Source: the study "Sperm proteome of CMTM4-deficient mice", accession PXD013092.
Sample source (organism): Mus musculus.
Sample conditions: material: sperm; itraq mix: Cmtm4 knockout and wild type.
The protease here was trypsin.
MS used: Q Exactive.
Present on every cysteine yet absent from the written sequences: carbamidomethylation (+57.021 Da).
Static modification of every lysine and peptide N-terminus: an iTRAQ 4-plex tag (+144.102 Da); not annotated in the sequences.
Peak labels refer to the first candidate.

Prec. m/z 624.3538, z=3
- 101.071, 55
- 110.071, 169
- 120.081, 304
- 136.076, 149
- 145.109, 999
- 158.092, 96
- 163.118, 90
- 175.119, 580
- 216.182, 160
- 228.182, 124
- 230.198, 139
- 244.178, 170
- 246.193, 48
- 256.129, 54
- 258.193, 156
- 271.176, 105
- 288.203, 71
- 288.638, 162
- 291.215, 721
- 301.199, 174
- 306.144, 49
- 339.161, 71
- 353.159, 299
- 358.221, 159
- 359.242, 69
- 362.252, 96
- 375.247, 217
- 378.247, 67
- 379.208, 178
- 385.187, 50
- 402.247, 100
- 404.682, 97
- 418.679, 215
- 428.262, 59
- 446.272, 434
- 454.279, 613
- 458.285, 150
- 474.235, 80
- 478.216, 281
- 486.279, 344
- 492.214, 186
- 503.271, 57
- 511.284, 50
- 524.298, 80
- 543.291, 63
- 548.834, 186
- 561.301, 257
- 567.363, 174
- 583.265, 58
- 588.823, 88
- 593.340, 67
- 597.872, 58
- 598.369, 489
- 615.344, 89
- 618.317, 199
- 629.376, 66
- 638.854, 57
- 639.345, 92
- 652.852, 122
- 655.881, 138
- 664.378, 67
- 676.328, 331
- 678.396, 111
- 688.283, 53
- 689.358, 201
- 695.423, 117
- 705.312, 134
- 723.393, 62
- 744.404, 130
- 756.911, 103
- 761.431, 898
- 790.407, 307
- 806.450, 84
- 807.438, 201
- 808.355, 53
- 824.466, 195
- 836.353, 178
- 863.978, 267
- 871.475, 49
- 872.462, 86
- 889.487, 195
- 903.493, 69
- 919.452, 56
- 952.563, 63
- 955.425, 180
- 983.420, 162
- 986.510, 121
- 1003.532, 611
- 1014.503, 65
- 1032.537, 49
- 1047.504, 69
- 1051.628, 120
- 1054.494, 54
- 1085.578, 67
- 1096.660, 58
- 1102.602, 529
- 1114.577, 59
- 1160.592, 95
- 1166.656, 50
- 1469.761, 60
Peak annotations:
y_1 +K	291.215
y_2 +Y	454.279
y_3 +I	567.363
y_4 +Q	695.423
y_5 +E	824.466
y_6 +K	1096.660
y_6²⁺	548.834
y_7²⁺ +V	598.369
y_8²⁺ +D	655.881
y_10²⁺ +SD	756.911
y_11²⁺ +T	807.438
b_1 +L	258.193
b_2 +T	359.242
b_3 +S	446.272
b_4 +D	561.301
b_5 +D	676.328
b_7²⁺ +VK	524.298
b_8²⁺ +E	588.823
b_9²⁺ +Q	652.852
y_4-NH3	678.396
y_5-H2O	806.450
b_3-H2O	428.262
b_4-H2O	543.291
a_1	230.198
int VKEQ	629.376
Imm-Q	101.071
Imm-Y	136.076
intact tag	145.109
Proposed peptide: LTSDDVKEQIYK
Confidence: very strong, 99%
Modified residues: only the fixed ones; Elemental formula: C75[13C]9H139N18[15N]3O26; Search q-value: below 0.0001; Observed mass: 1870.040 Da; Order taken from the database: none